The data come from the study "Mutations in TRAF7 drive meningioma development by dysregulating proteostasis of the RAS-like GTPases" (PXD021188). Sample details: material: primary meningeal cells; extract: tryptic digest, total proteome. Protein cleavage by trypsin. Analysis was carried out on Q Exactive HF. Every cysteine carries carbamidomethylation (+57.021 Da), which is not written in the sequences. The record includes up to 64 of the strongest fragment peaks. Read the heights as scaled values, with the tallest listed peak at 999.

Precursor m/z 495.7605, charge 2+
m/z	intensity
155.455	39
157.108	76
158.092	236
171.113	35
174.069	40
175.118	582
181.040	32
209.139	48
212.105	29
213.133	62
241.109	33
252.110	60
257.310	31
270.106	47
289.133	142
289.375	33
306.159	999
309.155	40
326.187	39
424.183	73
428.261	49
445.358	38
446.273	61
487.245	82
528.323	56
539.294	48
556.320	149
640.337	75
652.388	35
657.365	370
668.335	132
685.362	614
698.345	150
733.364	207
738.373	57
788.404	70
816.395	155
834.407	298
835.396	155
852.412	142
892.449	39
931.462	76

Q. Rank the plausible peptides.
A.
1) RTGIQEMR	99%

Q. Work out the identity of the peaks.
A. y2 = 306.159; b6 = 685.362; y1 = 175.118; a6 = 657.365; y7 = 834.407; y1-NH3 = 158.092; y6 = 733.364; b7 = 816.395; b5 = 556.320; y2-NH3 = 289.133; b6-NH3 = 668.335; p-NH3++ = 487.245; y1-H2O = 157.108; a7 = 788.404; a5 = 528.323; b4 = 428.261; b5-NH3 = 539.294; internal GI = 171.113